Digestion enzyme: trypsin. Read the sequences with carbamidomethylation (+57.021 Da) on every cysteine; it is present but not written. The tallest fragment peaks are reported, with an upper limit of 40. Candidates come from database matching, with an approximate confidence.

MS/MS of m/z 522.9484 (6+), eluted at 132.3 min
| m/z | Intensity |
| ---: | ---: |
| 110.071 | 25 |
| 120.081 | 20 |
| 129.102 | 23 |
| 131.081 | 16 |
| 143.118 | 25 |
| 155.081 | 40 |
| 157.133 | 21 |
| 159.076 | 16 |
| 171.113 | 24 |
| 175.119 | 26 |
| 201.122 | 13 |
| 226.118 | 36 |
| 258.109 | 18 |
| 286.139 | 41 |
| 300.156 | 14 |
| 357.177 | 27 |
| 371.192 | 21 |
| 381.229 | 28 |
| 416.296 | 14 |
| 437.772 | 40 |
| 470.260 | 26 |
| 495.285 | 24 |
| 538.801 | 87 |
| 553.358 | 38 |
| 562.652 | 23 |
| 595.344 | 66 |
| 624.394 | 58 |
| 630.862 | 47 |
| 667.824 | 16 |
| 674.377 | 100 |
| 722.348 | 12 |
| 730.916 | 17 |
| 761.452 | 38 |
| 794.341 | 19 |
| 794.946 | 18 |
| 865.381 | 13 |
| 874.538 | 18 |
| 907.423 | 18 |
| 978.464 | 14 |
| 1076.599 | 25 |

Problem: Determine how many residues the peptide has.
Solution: Residue count: 31.

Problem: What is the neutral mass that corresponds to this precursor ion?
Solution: Take the m/z, subtract 1.00728, multiply what remains by 6, and you get 3131.647 Da.

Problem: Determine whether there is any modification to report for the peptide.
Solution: None to report.

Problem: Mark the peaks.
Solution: 175.119 y1 | 416.296 y3 | 553.358 y4 | 624.394 y5 | 761.452 y6 | 381.229 y6²⁺ | 874.538 y7 | 437.772 y7²⁺ | 495.285 y8²⁺ | 1076.599 y9 | 538.801 y9²⁺ | 595.344 y10²⁺ | 630.862 y11²⁺ | 674.377 y12²⁺ | 730.916 y13²⁺ | 794.946 y15²⁺ | 562.652 y16³⁺ | 171.113 b2 | 286.139 b3 | 357.177 b4 | 470.260 b5 | 667.824 b14²⁺ | 143.118 a2 | 131.081 internal SA-CO | 155.081 internal PG | 159.076 internal SA | 201.122 internal LS | 226.118 internal PGA | 258.109 internal ADA | 300.156 internal DAL | 371.192 internal ADAL | 110.071 imm H

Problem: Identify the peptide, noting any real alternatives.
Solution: VADALANAAGHLDDLPGALSALSDLHAHKLR, 99%

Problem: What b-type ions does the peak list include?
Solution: b2, b3, b4, b5 and b14.

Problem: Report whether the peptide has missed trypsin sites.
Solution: 1, on the C-terminal side of K29.

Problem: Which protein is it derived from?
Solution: Alpha globin 1 (Hba-a1, Q91VB8), residues 63 to 93; the same sequence is also encoded elsewhere (other genes: 5).

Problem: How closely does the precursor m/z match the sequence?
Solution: The mass error is -0.3 ppm, as the calculated m/z is 522.9485.